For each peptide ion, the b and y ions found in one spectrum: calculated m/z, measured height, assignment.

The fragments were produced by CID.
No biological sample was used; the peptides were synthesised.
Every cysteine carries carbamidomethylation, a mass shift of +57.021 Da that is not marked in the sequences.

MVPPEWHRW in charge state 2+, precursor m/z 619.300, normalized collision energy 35
205.097; 1 [y1]
231.116; 1 [b2]
328.169; 1 [b3]
361.198; 1 [y2]
407.193; 1 [y5^2]
425.222; 1 [b4]
439.205; 1 [b7^2]
455.720; 1 [y6^2]
498.257; 1 [y3]
504.246; 100 [y7^2]
517.255; 1 [b8^2]
553.780; 1 [y8^2]
554.264; 1 [b5]
684.336; 1 [y4]
740.344; 1 [b6]
813.379; 1 [y5]
877.403; 1 [b7]
910.432; 1 [y6]
1007.485; 3 [y7]
1033.504; 1 [b8]
1106.553; 1 [y8]

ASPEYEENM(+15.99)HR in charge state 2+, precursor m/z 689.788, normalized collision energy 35
256.129; 1 [b3]
312.178; 2 [y2]
351.653; 1 [y5^2]
385.172; 1 [b4]
416.174; 1 [y6^2]
459.213; 2 [y3]
497.706; 5 [y7^2]
548.235; 2 [b5]
562.227; 1 [y8^2]
573.256; 5 [y4]
602.732; 2 [b10^2]
610.754; 100 [y9^2]
654.270; 7 [y10^2]
677.278; 2 [b6]
702.299; 6 [y5]
806.320; 1 [b7]
831.341; 10 [y6]
920.363; 1 [b8]
994.405; 10 [y7]
1067.399; 1 [b9]
1123.447; 2 [y8]
1204.458; 2 [b10]
1220.500; 2 [y9]
1307.532; 1 [y10]

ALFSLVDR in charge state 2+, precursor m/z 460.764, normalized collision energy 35
175.119; 2 [y1]
185.128; 26 [b2]
251.653; 1 [y4^2]
290.146; 9 [y2]
295.169; 1 [y5^2]
332.197; 15 [b3]
368.703; 42 [y6^2]
389.214; 48 [y3]
419.229; 8 [b4]
425.245; 2 [y7^2]
502.298; 15 [y4]
532.313; 21 [b5]
589.330; 42 [y5]
631.381; 7 [b6]
736.399; 100 [y6]
746.408; 2 [b7]
849.483; 1 [y7]

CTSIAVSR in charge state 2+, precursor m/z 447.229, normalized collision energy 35
175.119; 2 [y1]
262.086; 55 [b2]
262.151; 55 [y2]
273.174; 1 [y5^2]
316.690; 1 [y6^2]
349.118; 7 [b3]
361.219; 22 [y3]
367.214; 1 [y7^2]
432.257; 64 [y4]
462.202; 4 [b4]
533.239; 5 [b5]
545.341; 24 [y5]
632.307; 100 [b6]
632.373; 100 [y6]
719.339; 1 [b7]
733.420; 5 [y7]

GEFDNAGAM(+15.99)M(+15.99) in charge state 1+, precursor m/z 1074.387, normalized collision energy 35
313.089; 24 [y2]
334.140; 3 [b3]
384.126; 24 [y3]
441.147; 77 [y4]
449.167; 3 [b4]
512.184; 74 [y5]
563.210; 2 [b5]
626.227; 52 [y6]
634.247; 23 [b6]
691.268; 9 [b7]
741.254; 31 [y7]
762.305; 51 [b8]
888.323; 62 [y8]
909.341; 100 [b9]
1017.365; 1 [y9]

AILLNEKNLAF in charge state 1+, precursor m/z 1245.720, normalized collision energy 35
411.297; 2 [b4]
464.250; 1 [y4]
525.340; 2 [b5]
592.345; 14 [y5]
654.382; 13 [b6]
721.388; 5 [y6]
782.477; 8 [b7]
835.431; 8 [y7]
896.520; 37 [b8]
948.515; 7 [y8]
1009.604; 72 [b9]
1061.599; 11 [y9]
1080.641; 100 [b10]
1174.683; 1 [y10]

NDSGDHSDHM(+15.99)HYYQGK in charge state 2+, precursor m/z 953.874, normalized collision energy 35
332.193; 2 [y3]
495.256; 19 [y4]
626.216; 16 [b6]
641.269; 5 [y10^2]
658.320; 21 [y5]
706.750; 6 [b12^2]
709.799; 44 [y11^2]
713.249; 8 [b7]
788.281; 3 [b13^2]
795.378; 35 [y6]
795.823; 35 [y13^2]
828.275; 100 [b8]
839.339; 85 [y14^2]
852.311; 27 [b14^2]
880.821; 8 [b15^2]
942.414; 22 [y7]
965.334; 3 [b9]
1079.473; 67 [y8]
1112.370; 16 [b10]
1194.500; 14 [y9]
1249.429; 13 [b11]
1281.532; 28 [y10]
1412.492; 22 [b12]
1418.591; 4 [y11]
1575.555; 8 [b13]

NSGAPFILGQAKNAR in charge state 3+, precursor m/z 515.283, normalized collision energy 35
175.119; 1 [y1]
202.082; 10 [b2]
244.651; 1 [y4^2]
246.156; 1 [y2]
259.104; 8 [b3]
280.169; 1 [y5^2]
330.141; 14 [b4]
344.198; 1 [y6^2]
360.199; 1 [y3]
372.709; 2 [y7^2]
427.194; 1 [b5]
429.251; 4 [y8^2]
485.793; 2 [y9^2]
488.294; 1 [y4]
559.327; 3 [y10^2]
559.331; 3 [y5]
574.262; 1 [b6]
592.825; 1 [b12^2]
607.854; 92 [y11^2]
643.372; 9 [y12^2]
671.883; 100 [y13^2]
685.365; 1 [b14^2]
687.346; 1 [b7]
687.390; 1 [y6]
715.399; 13 [y14^2]
744.411; 1 [y7]
800.430; 1 [b8]
857.452; 1 [b9]
857.495; 1 [y8]
970.579; 1 [y9]
1184.642; 1 [b12]

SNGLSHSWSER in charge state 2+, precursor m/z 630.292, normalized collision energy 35
202.082; 7 [b2]
259.104; 16 [b3]
298.643; 3 [b6^2]
304.162; 7 [y2]
342.159; 3 [b7^2]
372.188; 8 [b4]
391.194; 21 [y3]
401.186; 17 [y6^2]
444.702; 17 [y7^2]
459.220; 4 [b5]
478.715; 1 [b9^2]
501.244; 11 [y8^2]
529.754; 45 [y9^2]
543.236; 8 [b10^2]
577.273; 61 [y4]
586.776; 21 [y10^2]
596.279; 25 [b6]
664.305; 64 [y5]
683.311; 19 [b7]
801.364; 56 [y6]
869.390; 15 [b8]
888.396; 100 [y7]
956.422; 9 [b9]
1001.480; 14 [y8]
1058.501; 13 [y9]
1085.465; 23 [b10]